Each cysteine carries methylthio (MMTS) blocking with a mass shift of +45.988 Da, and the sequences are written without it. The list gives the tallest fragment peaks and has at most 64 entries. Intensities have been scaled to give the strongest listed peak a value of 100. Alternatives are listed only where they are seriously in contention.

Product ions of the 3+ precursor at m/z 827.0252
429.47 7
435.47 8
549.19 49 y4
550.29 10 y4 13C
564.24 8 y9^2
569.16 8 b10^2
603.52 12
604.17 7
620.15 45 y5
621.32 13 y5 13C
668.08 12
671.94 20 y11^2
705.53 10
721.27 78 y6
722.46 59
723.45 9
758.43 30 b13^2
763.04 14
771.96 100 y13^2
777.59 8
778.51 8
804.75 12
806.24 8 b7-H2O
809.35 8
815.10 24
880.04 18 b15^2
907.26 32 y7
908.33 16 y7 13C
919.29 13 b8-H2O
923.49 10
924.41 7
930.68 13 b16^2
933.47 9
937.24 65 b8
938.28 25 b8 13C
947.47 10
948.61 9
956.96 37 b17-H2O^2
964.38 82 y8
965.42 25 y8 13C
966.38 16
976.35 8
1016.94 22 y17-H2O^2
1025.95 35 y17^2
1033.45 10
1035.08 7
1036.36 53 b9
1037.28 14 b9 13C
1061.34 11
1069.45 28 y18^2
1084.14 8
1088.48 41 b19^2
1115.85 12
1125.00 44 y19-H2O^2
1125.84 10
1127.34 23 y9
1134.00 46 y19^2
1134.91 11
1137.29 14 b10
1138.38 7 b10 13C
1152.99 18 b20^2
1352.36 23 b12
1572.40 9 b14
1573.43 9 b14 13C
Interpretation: LVESPCCIVTSQYGWTANMER [99%]
Elemental formula: C104H163N27O33S5
Calculated mass: 2478.0510 Da
Matched intensity: 76%
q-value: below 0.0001

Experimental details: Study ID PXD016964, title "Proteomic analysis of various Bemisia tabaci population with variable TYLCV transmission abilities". The sample was obtained from Bemisia tabaci. Experimental condition: material: whole adult insects; medium: cotton seedlings. Proteolysis: trypsin. These spectra were measured on LTQ Orbitrap Velos. Fragment m/z values are accurate only to about 0.5.